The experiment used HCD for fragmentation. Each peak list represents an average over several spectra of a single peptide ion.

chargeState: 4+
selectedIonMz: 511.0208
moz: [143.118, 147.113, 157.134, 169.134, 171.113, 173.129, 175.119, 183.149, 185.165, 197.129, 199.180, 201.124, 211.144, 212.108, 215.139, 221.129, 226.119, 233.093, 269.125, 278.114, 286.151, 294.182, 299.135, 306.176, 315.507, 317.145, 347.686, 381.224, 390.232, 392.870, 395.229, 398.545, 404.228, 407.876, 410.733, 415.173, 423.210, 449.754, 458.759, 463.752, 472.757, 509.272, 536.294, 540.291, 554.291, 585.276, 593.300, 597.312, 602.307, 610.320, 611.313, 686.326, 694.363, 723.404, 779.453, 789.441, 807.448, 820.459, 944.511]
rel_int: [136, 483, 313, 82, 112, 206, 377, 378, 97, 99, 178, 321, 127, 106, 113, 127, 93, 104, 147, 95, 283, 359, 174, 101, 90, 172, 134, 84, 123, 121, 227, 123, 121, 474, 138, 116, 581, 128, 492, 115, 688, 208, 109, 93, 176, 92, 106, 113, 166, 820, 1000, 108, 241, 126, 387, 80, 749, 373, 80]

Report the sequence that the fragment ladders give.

With m/z 511.0208 and charge 4+, the precursor has a neutral mass of 2040.054 Da.

y fragments, read from the C-terminus, starting with one water and one proton (19.018):
y1 147.113: +128.095 = K
y2 294.182: +147.069 = F
y3 395.229: +101.047 = T
y4 509.272: +114.043 = N
y5 610.320: +101.048 = T
y6 723.404: +113.084 = L/I
y7 820.459: +97.055 = P
What is left from the last y ion to MH+: 1220.60 = a gap, left open

b ladder from the N-terminus, baseline proton = 1.007:
b2 286.151: +285.144 = a gap that could be E + R, or V + W
b3 423.210: +137.059 = H
b4 536.294: +113.084 = L/I
b6 694.363: +158.069 = a gap that could be A + S, or G + T
b7 807.448: +113.085 = L/I
b8 944.511: +137.063 = H

The complement of y 820.459 lies 277.10 from b 944.511: a gap that could be N + Y

From these steps alone: <gap 285.144>HL<gap 158.069>LH<gap 277.10>PLTNTFK. Read L as L or I.

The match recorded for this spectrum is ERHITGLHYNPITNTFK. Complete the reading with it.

ER weighs 285.144, for the gap of 285.144.
TG weighs 158.069, for the gap of 158.069.
YN weighs 277.106, for the gap of 277.10.
Whole peptide: calculated 2040.054 Da, measured 2040.054.

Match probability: 0.99
Ions assigned: 143.118 internal GL-CO, 147.113 y(1), 171.113 internal GL, 183.149 internal PI-CO, 197.129 internal IT-H2O, 211.144 internal PI, 212.108 b(3)^2, 215.139 internal IT, 269.125 b(2)-NH3, 278.114 internal YN, 286.151 b(2), 294.182 y(2), 299.135 internal TNT-H2O, 315.507 b(8)^3, 317.145 internal TNT, 347.686 b(6)^2, 395.229 y(3), 404.228 b(7)^2, 407.876 b(10)^3, 410.733 y(7)^2, 415.173 internal HYN, 423.210 b(3), 463.752 b(8)-H2O^2, 472.757 b(8)^2, 509.272 y(4), 536.294 b(4), 540.291 y(14)^3, 554.291 b(9)^2, 602.307 b(10)-H2O^2, 610.320 y(5), 611.313 b(10)^2, 694.363 b(6), 723.404 y(6), 779.453 a(7), 789.441 b(7)-H2O, 807.448 b(7), 820.459 y(7), 944.511 b(8)